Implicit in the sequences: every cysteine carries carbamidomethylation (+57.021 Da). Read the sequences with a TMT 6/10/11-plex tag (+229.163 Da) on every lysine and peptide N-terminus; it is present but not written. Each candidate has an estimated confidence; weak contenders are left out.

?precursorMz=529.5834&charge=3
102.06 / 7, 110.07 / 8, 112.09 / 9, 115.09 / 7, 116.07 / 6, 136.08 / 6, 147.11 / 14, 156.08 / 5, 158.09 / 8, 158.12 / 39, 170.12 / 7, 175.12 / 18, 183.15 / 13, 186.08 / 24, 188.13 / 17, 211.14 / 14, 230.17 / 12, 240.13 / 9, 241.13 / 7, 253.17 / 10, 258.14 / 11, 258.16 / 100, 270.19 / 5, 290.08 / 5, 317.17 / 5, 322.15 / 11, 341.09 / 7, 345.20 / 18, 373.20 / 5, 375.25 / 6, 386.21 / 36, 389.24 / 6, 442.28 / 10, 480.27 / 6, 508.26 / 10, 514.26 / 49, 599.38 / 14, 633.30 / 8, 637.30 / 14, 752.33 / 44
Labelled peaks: 175.12 (y1), 322.15 (y2), 345.20 (b1), 508.26 (b2), 637.30 (b3), 752.33 (b4), 633.30 (b8 2+), 158.09 (y1-NH3), 258.16 (y2-CH4SO), 480.27 (a2), 514.26 (int(EDLR)), 102.06 (imm E), 112.09 (imm R-NH3), 136.08 (imm Y), 230.17 (tag ion)
Suggested sequence: DYEDLREDM[Oxidation]R
Estimated confidence: 99%
Modified residues: oxidation on M9; Molecular formula: C62[13C]4H104N17[15N]O25S; Precursor mass error: +2.4 ppm; Matched intensity: 52%; Bond coverage: 6 of 9; From protein: Laminin subunit gamma-1 (Lamc1, P02468); Species: Mus musculus; Neutral mass: 1585.728 Da

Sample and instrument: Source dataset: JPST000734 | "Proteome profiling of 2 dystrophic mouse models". Material from Mus musculus was analysed. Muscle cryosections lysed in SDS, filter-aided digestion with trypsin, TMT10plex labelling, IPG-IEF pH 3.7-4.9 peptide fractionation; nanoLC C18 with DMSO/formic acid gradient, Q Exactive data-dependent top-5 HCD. Sample conditions: strain: C57BL/6 background; material: tibialis anterior muscle; health: mixed: healthy and Duchenne muscular dystrophy models; multiplexed genotypes: wild type, mdx, mdx52 (3 mice each); fraction: IEF fraction 18. The digest was prepared with trypsin. Fragmentation: HCD; instrument: Q Exactive.